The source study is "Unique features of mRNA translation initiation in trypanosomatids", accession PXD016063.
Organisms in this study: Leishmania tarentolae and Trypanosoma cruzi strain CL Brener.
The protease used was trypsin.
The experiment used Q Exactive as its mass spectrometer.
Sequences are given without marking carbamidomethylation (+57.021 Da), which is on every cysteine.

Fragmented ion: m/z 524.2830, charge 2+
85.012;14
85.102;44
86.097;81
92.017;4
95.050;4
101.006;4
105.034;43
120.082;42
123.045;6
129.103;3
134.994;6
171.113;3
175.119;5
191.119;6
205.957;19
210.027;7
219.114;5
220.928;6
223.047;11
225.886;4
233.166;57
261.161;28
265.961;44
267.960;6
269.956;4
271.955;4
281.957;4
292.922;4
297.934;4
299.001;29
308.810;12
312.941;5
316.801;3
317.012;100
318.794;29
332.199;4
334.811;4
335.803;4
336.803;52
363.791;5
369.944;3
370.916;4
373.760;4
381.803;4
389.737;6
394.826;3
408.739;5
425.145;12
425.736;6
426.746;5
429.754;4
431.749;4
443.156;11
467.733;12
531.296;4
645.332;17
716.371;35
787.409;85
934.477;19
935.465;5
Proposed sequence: IFAANLNER
Confidence in the match: 0.99
Modified residues: none
Molecular formula: C46H74N14O14
Precursor mass error: +0.5 ppm
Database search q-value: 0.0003
Organism: Trypanosoma cruzi
Precursor neutral mass: 1046.551 Da
Fragment ions: 175.119: y1 +R, 531.296: y4 +LNE, 645.332: y5 +N, 716.371: y6 +A, 787.409: y7 +A, 934.477: y8 +F, 261.161: b2 +IF, 332.199: b3 +A, 233.166: a2, 191.119: int(FA-28), 219.114: int(FA), 86.097: L/I immonium, 120.082: F immonium